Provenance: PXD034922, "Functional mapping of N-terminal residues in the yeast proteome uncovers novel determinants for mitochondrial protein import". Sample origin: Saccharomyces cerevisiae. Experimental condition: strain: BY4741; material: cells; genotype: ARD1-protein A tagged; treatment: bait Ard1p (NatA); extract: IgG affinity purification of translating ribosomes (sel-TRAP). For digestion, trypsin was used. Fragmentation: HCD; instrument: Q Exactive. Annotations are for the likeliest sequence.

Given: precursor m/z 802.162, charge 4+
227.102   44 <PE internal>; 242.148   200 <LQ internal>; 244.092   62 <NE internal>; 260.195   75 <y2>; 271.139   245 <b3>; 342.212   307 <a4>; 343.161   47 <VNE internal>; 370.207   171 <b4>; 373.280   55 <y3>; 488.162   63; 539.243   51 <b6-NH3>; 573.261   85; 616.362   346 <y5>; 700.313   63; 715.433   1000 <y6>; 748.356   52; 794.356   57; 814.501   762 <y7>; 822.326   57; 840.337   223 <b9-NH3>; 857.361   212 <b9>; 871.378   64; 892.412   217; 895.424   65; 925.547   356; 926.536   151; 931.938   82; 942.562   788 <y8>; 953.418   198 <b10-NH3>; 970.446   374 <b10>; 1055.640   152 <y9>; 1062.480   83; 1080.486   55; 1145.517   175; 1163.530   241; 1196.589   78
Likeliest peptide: VGNVGEDDAIPEVSHAGDVSTTLQVVNELLK - fairly high
Mods: none
Calculated mass: 3204.6150 Da
Cleavages seen: 11 of 30
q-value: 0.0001
Order not shown by the fragments: V1-N3, G5-A9, P11-T22, N27-E28, L30-K31